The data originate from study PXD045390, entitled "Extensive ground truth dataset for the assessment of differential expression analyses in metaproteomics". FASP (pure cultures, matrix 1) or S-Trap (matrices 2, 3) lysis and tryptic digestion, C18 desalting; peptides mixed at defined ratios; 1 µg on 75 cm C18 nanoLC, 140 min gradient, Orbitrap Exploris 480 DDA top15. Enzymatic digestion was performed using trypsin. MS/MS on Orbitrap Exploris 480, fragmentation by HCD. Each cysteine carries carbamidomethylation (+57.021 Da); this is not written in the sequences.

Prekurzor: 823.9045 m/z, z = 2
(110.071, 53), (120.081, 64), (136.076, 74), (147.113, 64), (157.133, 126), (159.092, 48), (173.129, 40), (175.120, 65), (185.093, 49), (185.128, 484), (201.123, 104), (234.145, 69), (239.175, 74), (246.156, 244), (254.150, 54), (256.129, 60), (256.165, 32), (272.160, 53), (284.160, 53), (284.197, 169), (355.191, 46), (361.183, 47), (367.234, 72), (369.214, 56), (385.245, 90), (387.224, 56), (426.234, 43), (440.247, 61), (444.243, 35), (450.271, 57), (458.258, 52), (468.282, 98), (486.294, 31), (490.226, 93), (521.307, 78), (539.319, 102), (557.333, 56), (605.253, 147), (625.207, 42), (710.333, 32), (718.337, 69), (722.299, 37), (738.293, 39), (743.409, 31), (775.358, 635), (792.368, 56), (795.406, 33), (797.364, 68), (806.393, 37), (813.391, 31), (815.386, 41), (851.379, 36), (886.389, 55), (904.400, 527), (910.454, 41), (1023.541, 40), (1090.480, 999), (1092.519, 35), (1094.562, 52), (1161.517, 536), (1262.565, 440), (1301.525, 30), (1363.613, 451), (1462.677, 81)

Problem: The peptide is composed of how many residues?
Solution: Length: 15 residues.

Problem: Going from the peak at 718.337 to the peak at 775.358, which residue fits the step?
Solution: The gap equals 57.021 and corresponds to glycine (G), which has a residue mass of 57.021.

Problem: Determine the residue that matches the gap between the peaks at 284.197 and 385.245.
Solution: The separation is 101.048, consistent with threonine (T) at residue mass 101.048.

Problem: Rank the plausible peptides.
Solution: LAVTTAWEGLDEDAR
Reliability: 0.99

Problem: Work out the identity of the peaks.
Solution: a2+ = 157.133, Imm-W = 159.092, internal-VT-CO = 173.129, y1+ = 175.120, b2+ = 185.128, internal-VT = 201.123, y2+ = 246.156, internal-AVT-H2O = 254.150, internal-AVT = 272.160, b3+ = 284.197, y3+ = 361.183, b4-H2O+ = 367.234, b4+ = 385.245, b5-H2O+ = 468.282, b5+ = 486.294, y4+ = 490.226, b6-H2O+ = 539.319, b6+ = 557.333, y5+ = 605.253, y6+ = 718.337, b7+ = 743.409, y7+ = 775.358, p-NH3++ = 815.386, y8-H2O+ = 886.389, y8+ = 904.400, y9+ = 1090.480, y10+ = 1161.517, y11+ = 1262.565, y12+ = 1363.613, y13+ = 1462.677

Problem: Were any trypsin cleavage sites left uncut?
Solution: Missed cleavages: none.